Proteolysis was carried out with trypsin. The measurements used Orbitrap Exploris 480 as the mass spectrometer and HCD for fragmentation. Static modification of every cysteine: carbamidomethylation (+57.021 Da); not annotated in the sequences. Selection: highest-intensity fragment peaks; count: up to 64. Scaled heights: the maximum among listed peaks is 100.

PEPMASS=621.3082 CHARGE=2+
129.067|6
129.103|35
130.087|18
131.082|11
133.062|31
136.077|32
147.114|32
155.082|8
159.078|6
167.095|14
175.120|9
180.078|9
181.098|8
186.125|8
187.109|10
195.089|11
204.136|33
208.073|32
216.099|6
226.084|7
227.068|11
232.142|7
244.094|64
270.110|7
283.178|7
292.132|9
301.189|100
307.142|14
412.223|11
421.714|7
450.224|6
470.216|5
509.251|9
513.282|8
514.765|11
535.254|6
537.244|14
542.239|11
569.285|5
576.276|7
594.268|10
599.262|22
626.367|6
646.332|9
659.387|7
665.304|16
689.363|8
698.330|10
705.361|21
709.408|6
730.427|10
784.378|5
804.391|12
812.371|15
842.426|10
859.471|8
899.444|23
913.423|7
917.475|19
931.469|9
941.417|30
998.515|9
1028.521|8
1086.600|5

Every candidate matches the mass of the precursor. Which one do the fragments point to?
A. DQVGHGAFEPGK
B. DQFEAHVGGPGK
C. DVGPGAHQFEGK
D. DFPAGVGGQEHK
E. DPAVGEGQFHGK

Option A, DQVGHGAFEPGK.

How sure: highly likely
Annotated peaks: 301.189 -> y3, 244.094 -> b2, 129.103 -> y1-H2O, 204.136 -> y2, 147.114 -> y1, 941.417 -> b9, 899.444 -> y9, 705.361 -> y7, 130.087 -> y1-NH3, 665.304 -> b7, 812.371 -> b8, 167.095 -> internal-GH-CO, 537.244 -> b5, 412.223 -> y4-H2O, 195.089 -> internal-GH, 227.068 -> b2-NH3, 187.109 -> y2-NH3, 594.268 -> b6, 842.426 -> y8, 509.251 -> a5, 998.515 -> y10, 186.125 -> y2-H2O, 155.082 -> internal-PG, 913.423 -> a9, 421.714 -> y8 2+, 226.084 -> b2-H2O, 283.178 -> y3-H2O, 216.099 -> a2, 450.224 -> y9 2+, 129.067 -> internal-GA, 784.378 -> a8